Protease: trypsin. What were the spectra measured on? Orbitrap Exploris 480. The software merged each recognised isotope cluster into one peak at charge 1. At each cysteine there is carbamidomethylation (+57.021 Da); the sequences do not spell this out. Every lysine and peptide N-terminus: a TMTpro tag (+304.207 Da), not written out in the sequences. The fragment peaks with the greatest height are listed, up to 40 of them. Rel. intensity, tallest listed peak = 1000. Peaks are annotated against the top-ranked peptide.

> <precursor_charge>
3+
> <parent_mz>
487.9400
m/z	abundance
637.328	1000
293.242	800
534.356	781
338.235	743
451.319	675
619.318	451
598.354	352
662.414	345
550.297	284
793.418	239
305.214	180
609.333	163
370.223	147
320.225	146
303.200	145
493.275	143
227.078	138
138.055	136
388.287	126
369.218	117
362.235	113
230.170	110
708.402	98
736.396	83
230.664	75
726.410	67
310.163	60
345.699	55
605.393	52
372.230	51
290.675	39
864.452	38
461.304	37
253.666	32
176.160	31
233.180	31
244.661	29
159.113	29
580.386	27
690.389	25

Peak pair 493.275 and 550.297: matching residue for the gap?
With a residue mass of 57.021, glycine (G) matches the gap of 57.022.

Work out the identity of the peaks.
tag ion (305.21); b1 (362.24); y1 (451.32); b2 (493.28); y2-CH4SO (534.36); b3 (550.30); y2 (598.35); y3-CH4SO (605.39); a4 (609.33); b4-H2O (619.32); b4 (637.33); y4-CH4SO (662.41); y4-H2O (708.40); y4 (726.41); b5 (736.40); b6 (793.42); b7 (864.45)

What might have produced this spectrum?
{"GMGSVGAM[Oxidation]K": "very strong, 99%"}